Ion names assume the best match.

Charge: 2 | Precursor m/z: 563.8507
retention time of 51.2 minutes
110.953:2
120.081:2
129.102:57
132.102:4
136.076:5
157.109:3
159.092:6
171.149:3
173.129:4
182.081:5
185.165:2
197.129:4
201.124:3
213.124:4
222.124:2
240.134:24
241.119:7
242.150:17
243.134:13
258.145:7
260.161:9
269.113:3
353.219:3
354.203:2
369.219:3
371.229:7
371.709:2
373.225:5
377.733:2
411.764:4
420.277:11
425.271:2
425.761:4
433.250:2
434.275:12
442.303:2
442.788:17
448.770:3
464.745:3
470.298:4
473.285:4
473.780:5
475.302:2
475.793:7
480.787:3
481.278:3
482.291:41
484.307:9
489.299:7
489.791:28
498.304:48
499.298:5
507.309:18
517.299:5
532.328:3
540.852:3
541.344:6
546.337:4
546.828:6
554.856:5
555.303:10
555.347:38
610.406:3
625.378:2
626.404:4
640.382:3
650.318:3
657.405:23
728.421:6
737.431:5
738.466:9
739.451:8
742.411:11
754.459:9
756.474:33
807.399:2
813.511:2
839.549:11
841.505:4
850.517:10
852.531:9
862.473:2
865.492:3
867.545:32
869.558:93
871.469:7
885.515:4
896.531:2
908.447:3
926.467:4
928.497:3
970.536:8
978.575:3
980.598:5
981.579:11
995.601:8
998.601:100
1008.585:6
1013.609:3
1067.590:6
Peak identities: 132.102 = y1 | 260.161 = y2 | 657.405 = y5 | 756.474 = y6 | 869.558 = y7 | 998.601 = y8 | 258.145 = b2 | 371.229 = b3 | 470.298 = b4 | 626.404 = b5 | 754.459 = b6 | 377.733 = b6^2+ | 867.545 = b7 | 434.275 = b7^2+ | 995.601 = b8 | 498.304 = b8^2+ | 242.150 = y2-H2O | 243.134 = y2-NH3 | 640.382 = y5-NH3 | 739.451 = y6-NH3 | 852.531 = y7-NH3 | 980.598 = y8-H2O | 981.579 = y8-NH3 | 240.134 = b2-H2O | 241.119 = b2-NH3 | 353.219 = b3-H2O | 354.203 = b3-NH3 | 737.431 = b6-NH3 | 369.219 = b6-NH3^2+ | 850.517 = b7-NH3 | 425.271 = b7-H2O^2+ | 425.761 = b7-NH3^2+ | 978.575 = b8-NH3 | 489.299 = b8-H2O^2+ | 489.791 = b8-NH3^2+ | 442.303 = a4 | 839.549 = a7
Sequences that fit:
* KELVRQLQL | very strong
PTMs: none
Chemical formula: C50H91N15O14
Monoisotopic mass: 1125.6870 Da
Cleavages seen: 8 of 8
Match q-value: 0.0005
Source protein: Leucine-rich repeat-containing protein 47 (LRRC47, Q8N1G4)
Location: 410-418
Order not shown by the fragments: none

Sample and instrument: Biological source: Homo sapiens. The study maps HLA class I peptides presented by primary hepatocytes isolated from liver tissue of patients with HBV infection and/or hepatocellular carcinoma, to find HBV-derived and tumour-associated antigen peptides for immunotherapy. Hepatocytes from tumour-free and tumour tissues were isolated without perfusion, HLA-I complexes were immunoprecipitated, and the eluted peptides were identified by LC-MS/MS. Conditions of this sample: extract: HLA-I bound peptides (immunoprecipitation). The spectra come from peptides that were not subjected to protease digestion. Note that the data were acquired on Orbitrap Fusion Lumos with HCD fragmentation.